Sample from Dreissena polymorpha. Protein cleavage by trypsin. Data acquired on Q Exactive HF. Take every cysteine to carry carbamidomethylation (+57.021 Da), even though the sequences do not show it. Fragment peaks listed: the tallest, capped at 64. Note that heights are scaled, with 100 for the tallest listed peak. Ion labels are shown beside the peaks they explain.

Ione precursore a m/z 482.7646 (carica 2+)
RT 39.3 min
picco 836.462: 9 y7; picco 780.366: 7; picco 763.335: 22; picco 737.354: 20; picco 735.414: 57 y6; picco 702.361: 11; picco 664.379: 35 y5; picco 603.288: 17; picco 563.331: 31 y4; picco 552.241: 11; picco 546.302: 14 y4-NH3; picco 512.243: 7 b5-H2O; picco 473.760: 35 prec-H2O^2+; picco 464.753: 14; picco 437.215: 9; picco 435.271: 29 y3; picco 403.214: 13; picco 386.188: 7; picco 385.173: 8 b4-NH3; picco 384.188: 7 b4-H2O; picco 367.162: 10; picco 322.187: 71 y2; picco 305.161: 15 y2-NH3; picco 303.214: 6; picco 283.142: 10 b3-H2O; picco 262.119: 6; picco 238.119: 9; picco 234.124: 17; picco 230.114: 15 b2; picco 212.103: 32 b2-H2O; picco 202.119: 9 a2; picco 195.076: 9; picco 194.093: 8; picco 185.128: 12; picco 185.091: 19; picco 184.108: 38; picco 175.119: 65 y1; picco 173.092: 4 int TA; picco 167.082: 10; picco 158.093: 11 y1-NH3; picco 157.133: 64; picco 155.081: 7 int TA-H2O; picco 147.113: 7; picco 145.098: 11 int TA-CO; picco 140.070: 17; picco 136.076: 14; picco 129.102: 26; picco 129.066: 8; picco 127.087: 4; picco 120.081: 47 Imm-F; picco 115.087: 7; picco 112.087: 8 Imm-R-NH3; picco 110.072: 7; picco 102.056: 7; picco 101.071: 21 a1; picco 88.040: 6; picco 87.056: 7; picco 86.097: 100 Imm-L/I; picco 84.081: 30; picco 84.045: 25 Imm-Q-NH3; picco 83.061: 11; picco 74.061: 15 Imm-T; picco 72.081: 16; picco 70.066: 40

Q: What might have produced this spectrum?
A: QTATQLFR, confident

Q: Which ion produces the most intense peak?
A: m/z 86.097 corresponds to Imm-L/I, i.e. the immonium ion of leucine or isoleucine.

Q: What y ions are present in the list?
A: y1, y2, y3, y4, y5, y6 and y7.